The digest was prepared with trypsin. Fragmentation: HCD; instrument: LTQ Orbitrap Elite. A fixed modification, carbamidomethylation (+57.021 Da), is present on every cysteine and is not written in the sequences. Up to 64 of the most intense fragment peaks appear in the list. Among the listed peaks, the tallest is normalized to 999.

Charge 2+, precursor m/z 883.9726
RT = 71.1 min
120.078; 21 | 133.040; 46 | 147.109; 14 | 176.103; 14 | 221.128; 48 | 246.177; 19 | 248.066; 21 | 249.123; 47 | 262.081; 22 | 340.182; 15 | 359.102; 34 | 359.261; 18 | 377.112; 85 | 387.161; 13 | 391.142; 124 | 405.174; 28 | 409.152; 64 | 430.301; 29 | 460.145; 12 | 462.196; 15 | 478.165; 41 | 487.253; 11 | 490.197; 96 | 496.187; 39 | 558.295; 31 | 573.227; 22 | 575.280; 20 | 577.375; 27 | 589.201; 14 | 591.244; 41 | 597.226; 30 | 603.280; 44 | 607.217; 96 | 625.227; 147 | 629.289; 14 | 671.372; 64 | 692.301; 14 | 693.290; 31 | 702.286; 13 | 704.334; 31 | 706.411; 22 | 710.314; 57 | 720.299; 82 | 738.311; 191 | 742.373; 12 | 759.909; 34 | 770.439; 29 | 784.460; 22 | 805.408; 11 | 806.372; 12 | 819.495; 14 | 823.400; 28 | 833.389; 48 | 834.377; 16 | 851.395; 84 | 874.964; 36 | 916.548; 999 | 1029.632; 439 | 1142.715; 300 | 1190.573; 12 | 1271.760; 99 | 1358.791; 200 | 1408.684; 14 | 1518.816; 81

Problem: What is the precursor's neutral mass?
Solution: With 1.00728 as the proton mass, (m/z − 1.00728) × 2 = 1765.931 Da.

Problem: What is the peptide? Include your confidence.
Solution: FTCSEIIPLEFAIVK
Reliability: 99%

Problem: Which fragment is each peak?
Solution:
359.261,y3
430.301,y4
577.375,y5
706.411,y6
819.495,y7
916.548,y8
1029.632,y9
1142.715,y10
1271.760,y11
1358.791,y12
1518.816,y13
759.909,y13++
249.123,b2
409.152,b3
496.187,b4
625.227,b5
738.311,b6
851.395,b7
1190.573,b10
1408.684,b12
391.142,b3-H2O
607.217,b5-H2O
720.299,b6-H2O
833.389,b7-H2O
221.128,a2
710.314,a6
823.400,a7
874.964,prec-H2O++
359.102,int. CSE-H2O
377.112,int. CSE
487.253,int. PLEF
490.197,int. CSEI
558.295,int. PLEFA
671.372,int. PLEFAI

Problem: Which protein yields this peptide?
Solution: Elongator complex protein 2 (elp2, O94533), residues 139 to 153.